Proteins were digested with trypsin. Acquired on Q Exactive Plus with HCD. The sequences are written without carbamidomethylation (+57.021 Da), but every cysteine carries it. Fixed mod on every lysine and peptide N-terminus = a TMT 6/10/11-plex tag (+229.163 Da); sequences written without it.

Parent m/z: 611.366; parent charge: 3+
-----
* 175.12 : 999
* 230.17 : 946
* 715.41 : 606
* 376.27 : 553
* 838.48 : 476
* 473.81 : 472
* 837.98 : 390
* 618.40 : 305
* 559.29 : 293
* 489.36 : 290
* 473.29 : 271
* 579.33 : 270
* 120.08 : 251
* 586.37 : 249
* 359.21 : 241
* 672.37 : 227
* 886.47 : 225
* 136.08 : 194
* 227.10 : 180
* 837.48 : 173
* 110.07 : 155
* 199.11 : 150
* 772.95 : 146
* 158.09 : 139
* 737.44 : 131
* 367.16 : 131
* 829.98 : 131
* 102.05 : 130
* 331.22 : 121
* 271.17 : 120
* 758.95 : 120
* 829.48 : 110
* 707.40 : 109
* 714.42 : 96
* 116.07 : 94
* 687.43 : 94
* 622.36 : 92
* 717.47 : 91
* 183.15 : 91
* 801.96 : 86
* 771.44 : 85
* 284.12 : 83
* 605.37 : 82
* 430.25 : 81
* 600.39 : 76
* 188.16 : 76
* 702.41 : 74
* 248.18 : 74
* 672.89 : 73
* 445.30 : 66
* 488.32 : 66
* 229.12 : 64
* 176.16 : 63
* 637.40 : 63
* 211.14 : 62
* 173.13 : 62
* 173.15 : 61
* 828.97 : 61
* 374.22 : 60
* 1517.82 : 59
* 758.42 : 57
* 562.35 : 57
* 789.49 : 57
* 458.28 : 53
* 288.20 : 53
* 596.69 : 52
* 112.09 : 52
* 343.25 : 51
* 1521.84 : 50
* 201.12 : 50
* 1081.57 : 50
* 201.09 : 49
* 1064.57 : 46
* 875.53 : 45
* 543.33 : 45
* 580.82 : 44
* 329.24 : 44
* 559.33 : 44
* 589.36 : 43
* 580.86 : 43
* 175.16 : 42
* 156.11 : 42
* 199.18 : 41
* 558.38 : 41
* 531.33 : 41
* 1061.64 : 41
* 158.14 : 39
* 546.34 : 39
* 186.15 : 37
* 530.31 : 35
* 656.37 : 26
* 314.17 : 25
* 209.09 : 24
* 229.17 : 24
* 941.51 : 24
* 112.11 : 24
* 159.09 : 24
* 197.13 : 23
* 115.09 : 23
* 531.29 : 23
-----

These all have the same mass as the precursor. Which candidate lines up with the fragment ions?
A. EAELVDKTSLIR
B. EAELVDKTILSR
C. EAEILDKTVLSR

It is A, EAELVDKTSLIR.

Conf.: confident
Peak identities:
ion	m/z
imm E	102.05
imm R-NH3	112.09
y1-NH3	158.09
y1	175.12
intact tag	230.17
y2-NH3	271.17
y2	288.20
internal AEL	314.17
a1	331.22
b1	359.21
b2	430.25
y6 2+	473.81
y4	488.32
a3	531.29
y7 2+	531.33
internal KTS	546.34
b3	559.29
y8 2+	580.86
y5	589.36
parent-H2O 3+	605.37
b7 2+	622.36
y9 2+	637.40
b4	672.37
b8 2+	672.89
b9-H2O 2+	707.40
y11 2+	737.44
b5	771.44
b10 2+	772.95
b11 2+	829.48
b11 2+ isotope	829.98
b6	886.47
y7	1061.64